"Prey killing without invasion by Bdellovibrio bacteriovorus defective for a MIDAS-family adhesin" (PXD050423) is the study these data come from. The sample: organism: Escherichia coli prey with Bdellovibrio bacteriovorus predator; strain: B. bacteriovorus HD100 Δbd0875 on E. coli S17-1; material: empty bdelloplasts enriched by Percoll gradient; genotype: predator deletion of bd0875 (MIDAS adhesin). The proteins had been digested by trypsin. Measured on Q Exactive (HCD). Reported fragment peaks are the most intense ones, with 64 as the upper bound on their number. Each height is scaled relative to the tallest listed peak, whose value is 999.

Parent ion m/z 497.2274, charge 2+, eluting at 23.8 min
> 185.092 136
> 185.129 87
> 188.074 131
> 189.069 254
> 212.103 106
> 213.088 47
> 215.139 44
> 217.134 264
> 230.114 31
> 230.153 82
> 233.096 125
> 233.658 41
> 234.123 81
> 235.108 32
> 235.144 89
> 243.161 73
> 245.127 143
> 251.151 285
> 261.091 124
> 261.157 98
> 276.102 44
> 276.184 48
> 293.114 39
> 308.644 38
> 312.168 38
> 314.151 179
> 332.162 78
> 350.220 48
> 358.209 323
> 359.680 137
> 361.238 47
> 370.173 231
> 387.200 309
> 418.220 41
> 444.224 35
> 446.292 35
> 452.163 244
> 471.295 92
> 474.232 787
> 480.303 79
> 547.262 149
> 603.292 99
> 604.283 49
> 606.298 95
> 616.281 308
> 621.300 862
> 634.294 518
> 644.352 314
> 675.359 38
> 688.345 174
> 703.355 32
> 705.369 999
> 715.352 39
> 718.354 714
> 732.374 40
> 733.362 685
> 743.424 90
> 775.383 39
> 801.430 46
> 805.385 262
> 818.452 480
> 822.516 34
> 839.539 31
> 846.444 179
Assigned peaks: y3 at 387.200, y4 at 474.232, y5 at 621.300, y6 at 718.354, y6^2 at 359.680, y7 at 805.385, b2 at 189.069, b3 at 276.102, y3-NH3 at 370.173, y5-H2O at 603.292, int. SPF-H2O at 314.151, int. SPF at 332.162
Suggested sequence: GMSPFSPDR
Estimated confidence: near certain, 99%
Mods: none | Explained intensity: 35% | Backbone bonds with an ion: 5 of 8 | Measured neutral mass: 992.440 Da